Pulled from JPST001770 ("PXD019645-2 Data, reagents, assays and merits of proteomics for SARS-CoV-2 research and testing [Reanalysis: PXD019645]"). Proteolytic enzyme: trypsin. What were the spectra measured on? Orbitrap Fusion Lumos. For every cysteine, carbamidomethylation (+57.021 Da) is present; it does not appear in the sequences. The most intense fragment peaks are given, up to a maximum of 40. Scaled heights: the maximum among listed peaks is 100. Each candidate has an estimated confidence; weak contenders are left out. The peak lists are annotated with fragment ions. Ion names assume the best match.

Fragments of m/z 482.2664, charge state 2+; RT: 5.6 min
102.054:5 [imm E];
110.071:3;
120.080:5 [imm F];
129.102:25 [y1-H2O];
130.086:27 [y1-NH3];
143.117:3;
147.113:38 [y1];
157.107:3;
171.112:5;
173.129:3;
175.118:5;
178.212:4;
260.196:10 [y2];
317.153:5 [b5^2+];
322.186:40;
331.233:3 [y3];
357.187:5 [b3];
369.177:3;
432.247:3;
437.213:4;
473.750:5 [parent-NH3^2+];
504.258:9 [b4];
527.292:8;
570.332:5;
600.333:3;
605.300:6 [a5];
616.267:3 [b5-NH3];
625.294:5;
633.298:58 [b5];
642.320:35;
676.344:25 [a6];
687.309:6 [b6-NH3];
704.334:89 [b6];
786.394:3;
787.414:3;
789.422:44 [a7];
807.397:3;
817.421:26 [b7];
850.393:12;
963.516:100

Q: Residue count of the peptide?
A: The peptide has 8 residues.

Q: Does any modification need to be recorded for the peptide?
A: Negative.

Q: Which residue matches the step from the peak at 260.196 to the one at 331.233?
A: They sit 71.037 apart, and that matches alanine (A) (residue mass 71.037).

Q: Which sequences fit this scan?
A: REAFEAIK (95%)

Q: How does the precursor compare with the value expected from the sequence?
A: The m/z calculates to 482.2665, so the error is -0.3 ppm.

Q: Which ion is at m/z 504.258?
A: The ion at m/z 504.258 is b4, corresponding to the first 4 residues (REAF), charge 1+.

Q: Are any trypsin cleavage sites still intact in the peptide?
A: Yes: after R1 (1 in all).

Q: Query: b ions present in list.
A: b3, b4, b5, b6 and b7.